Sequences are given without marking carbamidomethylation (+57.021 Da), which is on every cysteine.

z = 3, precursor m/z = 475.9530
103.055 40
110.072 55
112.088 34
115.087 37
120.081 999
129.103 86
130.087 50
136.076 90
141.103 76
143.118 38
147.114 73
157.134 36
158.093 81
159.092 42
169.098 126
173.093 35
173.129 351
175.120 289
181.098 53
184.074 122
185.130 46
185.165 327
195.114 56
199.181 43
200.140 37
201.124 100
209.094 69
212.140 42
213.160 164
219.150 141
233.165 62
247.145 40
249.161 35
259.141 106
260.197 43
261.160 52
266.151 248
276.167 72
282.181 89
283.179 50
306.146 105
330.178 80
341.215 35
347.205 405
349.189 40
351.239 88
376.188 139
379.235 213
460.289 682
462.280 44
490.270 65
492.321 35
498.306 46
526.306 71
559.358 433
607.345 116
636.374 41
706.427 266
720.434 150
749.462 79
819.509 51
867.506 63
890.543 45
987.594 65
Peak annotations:
m/z 120.081: immonium F
m/z 460.289: y(4)
m/z 559.358: y(5)
m/z 347.205: y(3)
m/z 185.165: a(2)
m/z 175.120: y(1)
m/z 706.427: y(6)
m/z 266.151: internal PPA
m/z 379.235: internal PPAL
m/z 213.160: b(2)
m/z 720.434: b(7)
m/z 219.150: internal FV-28
m/z 169.098: internal PA
m/z 607.345: b(6)
m/z 259.141: y(2)-17
m/z 282.181: internal PAL
m/z 158.093: y(1)-17
m/z 330.178: y(3)-17
m/z 141.103: internal PA-28
m/z 276.167: y(2)
m/z 526.306: internal PPALF
m/z 987.594: y(9)
m/z 867.506: b(8)
m/z 233.165: internal LF-28
m/z 195.114: internal PP
m/z 261.160: internal LF
m/z 819.509: y(7)
m/z 185.130: internal AL
m/z 890.543: y(8)
m/z 247.145: internal FV
m/z 157.134: internal AL-28
m/z 173.093: internal AT
m/z 112.088: immonium R-17
Ranked matches:
* IVEPPALFVLATR [99%]
Mass error: -1.4 ppm
Backbone bonds with an ion: 10 of 12
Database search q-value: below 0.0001
Source protein: Epoxide hydrolase (NCU00350, Q7RZL5)
Residues: 302-314
Protein's organism: Neurospora crassa
Neutral mass: 1424.837 Da
Order not shown by the fragments: I1-V2, E3-P4

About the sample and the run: The sample analysed here came from Neurospora crassa. Sample conditions: strain: FGSC 2489; genotype: wild type; medium: Vogel's salts, pre-grown on 2% sucrose; treatment: cellobiose; dose: 0.5%; time: 2 minute. Enzyme used for proteolysis: trypsin. Analysis was carried out on Q Exactive.